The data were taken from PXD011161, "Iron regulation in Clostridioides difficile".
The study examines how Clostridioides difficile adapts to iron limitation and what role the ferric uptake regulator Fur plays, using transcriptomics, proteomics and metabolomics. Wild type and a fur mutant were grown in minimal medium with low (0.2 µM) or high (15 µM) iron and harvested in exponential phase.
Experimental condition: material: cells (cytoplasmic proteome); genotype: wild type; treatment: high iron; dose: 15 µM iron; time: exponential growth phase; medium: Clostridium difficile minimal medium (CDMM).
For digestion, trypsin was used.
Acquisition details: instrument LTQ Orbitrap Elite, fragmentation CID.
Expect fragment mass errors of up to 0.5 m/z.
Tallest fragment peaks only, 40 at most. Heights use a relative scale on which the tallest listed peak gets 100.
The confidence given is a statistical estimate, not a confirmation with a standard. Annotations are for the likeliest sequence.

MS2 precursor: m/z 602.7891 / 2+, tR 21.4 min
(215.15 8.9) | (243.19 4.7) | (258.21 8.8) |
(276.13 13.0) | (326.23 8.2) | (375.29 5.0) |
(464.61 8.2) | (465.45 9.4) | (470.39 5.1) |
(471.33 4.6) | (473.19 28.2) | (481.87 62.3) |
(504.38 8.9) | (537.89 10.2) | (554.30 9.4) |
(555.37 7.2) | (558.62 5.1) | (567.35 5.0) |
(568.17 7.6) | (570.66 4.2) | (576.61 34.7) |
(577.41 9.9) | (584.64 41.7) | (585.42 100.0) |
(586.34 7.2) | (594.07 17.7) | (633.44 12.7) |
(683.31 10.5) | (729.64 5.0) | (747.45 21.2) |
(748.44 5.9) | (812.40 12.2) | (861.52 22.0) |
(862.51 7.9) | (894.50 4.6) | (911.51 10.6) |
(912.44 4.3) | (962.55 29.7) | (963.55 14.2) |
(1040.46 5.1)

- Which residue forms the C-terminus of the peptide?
  Lysine, symbol K.

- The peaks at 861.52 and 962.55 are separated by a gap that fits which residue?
  They sit 101.03 apart, and that matches threonine (T) (residue mass 101.05).

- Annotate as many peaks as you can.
  215.15  a2
243.19  b2
258.21  y2-18
276.13  y2
326.23  b3-18
375.29  y3
481.87  y8^2
504.38  y4
554.30  b5-18
594.07  parent-18^2
633.44  y5
683.31  b6-18
747.45  y6
748.44  y6 isotope
812.40  b7-18
861.52  y7
862.51  y7 isotope
911.51  b8-18
962.55  y8
963.55  y8 isotope
1040.46  b9-18

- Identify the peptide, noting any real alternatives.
  EITNNEEVEK (prob. 99%)